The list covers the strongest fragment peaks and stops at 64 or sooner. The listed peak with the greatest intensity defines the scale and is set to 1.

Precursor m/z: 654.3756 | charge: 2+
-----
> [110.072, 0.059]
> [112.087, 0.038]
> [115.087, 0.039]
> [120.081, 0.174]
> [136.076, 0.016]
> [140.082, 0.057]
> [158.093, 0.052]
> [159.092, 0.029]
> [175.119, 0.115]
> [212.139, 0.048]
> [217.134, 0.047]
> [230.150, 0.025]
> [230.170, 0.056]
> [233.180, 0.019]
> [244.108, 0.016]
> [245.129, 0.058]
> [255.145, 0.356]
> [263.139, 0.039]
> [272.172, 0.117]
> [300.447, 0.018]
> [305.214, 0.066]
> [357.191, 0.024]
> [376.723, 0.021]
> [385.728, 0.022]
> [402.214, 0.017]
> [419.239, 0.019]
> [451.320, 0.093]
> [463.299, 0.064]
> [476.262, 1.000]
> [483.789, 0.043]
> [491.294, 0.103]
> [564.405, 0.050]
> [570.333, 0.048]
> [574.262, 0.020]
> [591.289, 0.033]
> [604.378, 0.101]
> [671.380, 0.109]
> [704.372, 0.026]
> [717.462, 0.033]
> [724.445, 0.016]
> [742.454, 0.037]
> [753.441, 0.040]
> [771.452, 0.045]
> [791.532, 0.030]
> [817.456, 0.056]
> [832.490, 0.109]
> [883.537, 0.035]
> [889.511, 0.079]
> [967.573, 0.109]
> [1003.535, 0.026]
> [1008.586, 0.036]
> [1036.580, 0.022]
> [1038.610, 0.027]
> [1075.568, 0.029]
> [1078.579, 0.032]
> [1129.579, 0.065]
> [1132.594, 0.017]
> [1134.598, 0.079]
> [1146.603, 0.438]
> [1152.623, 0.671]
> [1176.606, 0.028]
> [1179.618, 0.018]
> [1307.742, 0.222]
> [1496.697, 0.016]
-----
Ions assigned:
112.09  R-NH3 immonium
120.08  F immonium
158.09  y_1-NH3
159.09  W immonium
175.12  y_1
217.13  int FP-CO
245.13  int FP
255.15  y_2-NH3
272.17  y_2
305.21  whole tag
402.21  y_3-NH3
419.24  y_3
463.30  a_1
476.26  y_4
491.29  b_1
574.26  y_5-NH3
591.29  y_5
604.38  b_2
704.37  y_6
717.46  b_3
817.46  y_7
832.49  b_4
889.51  b_5
1008.59  a_6
1036.58  b_6
1307.74  prec
Ranking:
  [+304.2071]-WLLDGFPR, probability 0.99
Mods: a TMTpro tag on the N-terminus | Molecular formula: C57[13C]7H95N13[15N]2O14 | Error: +0.6 ppm | Intensity explained: 54% | Cleavages seen: 7 of 7 | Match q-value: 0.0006 | Termini: one end was not made by the enzyme | Order taken from the database: none

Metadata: The biological source of the sample is Homo sapiens. The sample was digested using trypsin. Spectrometer: Q Exactive HF-X. The peak lists were processed by MaxQuant, which moves fragments of known charge to their 1+ m/z.